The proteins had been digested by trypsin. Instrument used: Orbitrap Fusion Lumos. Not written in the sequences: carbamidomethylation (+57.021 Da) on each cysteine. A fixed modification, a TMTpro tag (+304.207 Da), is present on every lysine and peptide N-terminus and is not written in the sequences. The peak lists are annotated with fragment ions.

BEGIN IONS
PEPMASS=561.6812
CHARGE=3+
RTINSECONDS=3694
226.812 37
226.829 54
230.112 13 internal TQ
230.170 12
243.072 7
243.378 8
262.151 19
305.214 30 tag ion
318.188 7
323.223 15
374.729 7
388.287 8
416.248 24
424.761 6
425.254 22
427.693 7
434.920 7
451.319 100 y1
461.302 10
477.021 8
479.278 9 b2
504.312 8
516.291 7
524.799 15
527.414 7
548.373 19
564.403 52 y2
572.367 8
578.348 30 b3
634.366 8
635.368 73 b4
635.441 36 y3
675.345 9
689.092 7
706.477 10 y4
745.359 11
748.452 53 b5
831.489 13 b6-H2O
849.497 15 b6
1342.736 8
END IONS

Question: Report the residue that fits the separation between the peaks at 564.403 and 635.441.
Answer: Difference 71.038, in line with alanine (A) (residue mass 71.037).

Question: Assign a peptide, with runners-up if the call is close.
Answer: {"SSVGLTQAALK": "confident, 99%"}